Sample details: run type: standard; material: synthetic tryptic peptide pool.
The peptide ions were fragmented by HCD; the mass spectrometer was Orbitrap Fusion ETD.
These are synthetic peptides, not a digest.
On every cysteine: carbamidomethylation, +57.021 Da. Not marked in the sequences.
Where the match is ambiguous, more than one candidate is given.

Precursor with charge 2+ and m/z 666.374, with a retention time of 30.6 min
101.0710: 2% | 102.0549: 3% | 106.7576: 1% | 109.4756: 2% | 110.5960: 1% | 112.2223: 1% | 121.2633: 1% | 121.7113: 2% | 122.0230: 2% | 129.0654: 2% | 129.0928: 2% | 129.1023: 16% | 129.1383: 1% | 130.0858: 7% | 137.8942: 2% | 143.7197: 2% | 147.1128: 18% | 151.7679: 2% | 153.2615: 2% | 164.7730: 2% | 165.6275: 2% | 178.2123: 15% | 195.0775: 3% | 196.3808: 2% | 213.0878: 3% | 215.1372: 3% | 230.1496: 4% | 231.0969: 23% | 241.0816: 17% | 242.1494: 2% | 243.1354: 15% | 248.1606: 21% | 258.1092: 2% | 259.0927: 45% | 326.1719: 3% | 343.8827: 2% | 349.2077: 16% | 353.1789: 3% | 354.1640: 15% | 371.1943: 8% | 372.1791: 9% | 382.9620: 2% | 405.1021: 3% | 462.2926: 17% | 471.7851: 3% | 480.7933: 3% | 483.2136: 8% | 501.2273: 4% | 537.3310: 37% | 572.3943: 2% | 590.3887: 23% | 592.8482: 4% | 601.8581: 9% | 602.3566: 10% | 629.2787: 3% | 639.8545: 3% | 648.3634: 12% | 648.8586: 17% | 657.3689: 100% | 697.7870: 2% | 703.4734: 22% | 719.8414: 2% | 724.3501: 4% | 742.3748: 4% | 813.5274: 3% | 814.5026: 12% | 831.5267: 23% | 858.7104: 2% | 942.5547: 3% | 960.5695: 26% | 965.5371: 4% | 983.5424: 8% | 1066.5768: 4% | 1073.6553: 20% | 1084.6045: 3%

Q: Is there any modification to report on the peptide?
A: Negative.

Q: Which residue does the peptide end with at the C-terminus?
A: Lysine (K).

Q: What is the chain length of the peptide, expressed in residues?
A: 11 residues in total.

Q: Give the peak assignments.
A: 147.1128 -> y1, 248.1606 -> y2, 349.2077 -> y3, 462.2926 -> y4, 590.3887 -> y5, 703.4734 -> y6, 831.5267 -> y7, 960.5695 -> y8, 480.7933 -> y8^2+, 1073.6553 -> y9, 537.3310 -> y9^2+, 601.8581 -> y10^2+, 259.0927 -> b2, 372.1791 -> b3, 501.2273 -> b4, 629.2787 -> b5, 742.3748 -> b6, 983.5424 -> b8, 1084.6045 -> b9, 129.1023 -> y1-H2O, 130.0858 -> y1-NH3, 230.1496 -> y2-H2O, 813.5274 -> y7-H2O, 814.5026 -> y7-NH3, 942.5547 -> y8-H2O, 471.7851 -> y8-H2O^2+, 592.8482 -> y10-H2O^2+, 241.0816 -> b2-H2O, 354.1640 -> b3-H2O, 483.2136 -> b4-H2O, 724.3501 -> b6-H2O, 965.5371 -> b8-H2O, 1066.5768 -> b9-H2O, 102.0549 -> a1, 231.0969 -> a2, 657.3689 -> precursor-H2O^2+, 215.1372 -> internal-LT, 242.1494 -> internal-QL, 243.1354 -> internal-EL, 258.1092 -> internal-EQ, 371.1943 -> internal-LEQ, 101.0710 -> Imm-Q, 602.3566 -> y10^2+ isotope

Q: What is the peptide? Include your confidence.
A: EELEQLKLTTK 0.99

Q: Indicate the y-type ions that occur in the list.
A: y1, y2, y3, y4, y5, y6, y7, y8, y9 and y10.

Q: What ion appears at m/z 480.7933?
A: The identity of the m/z 480.7933 peak is y8^2+: the last 8 residues (EQLKLTTK), charge 2+.

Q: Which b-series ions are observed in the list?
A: b2, b3, b4, b5, b6, b8 and b9.